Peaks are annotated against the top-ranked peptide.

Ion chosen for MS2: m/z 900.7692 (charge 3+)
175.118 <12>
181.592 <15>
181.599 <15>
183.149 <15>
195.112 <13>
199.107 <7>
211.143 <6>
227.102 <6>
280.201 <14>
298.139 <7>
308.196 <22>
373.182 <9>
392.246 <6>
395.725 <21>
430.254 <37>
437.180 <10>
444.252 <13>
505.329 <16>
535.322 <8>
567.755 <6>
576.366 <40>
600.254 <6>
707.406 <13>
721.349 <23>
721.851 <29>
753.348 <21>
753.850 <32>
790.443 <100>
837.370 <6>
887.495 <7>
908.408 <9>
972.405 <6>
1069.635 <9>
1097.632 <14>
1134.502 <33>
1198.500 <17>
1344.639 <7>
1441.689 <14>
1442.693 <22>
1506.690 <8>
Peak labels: y1 +R at 175.118; y3 +M(ox)D at 437.180; y8 at 972.405; y10 +PE at 1198.500; y13^2+ +PPL at 753.348; b1 +(tmtpro)-S at 392.246; b2 +L at 505.329; b3 +A at 576.366; b4 +M at 707.406; y3-CH4SO at 373.182; y7-CH4SO at 837.370; y8-CH4SO at 908.408; y10-CH4SO at 1134.502; y12-CH4SO at 1344.639; y13-CH4SO at 1441.689; y13-CH4SO^2+ at 721.349; b5-H3PO4 at 790.443; b6-H3PO4 at 887.495; b8-H3PO4 at 1097.632; internal-PEA at 298.139; internal-PPL at 308.196; y13-CH4SO^2+ isotope at 721.851; y13^2+ isotope at 753.850; y13-CH4SO isotope at 1442.693
Interpretation: (tmtpro)-SLAMT(ph)PPLPPLPEASVYDM(ox)DR (very strong, 99%)
Modified residues: a TMTpro tag on the N-terminus, phosphorylation on T5 and oxidation on M19
Calculated monoisotopic mass: 2699.2912 Da
Precursor mass error: -2.0 ppm
Matched intensity: 70%
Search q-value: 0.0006
Species: Mus musculus
Order not fixed by the main ion series: T5-L8, P9-L11, P12-E13, A14-D18, M19-D20

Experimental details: This one is from Mus musculus. Sample conditions: strain: Collaborative Cross strains (mixed in multiplex); material: heart; treatment: fasted 6 hours; extract: Fe-NTA phosphopeptide enrichment; multiplexed samples: male and female mice of 58 Collaborative Cross strains plus pooled reference. The proteins underwent trypsin digestion. The experiment used HCD for fragmentation.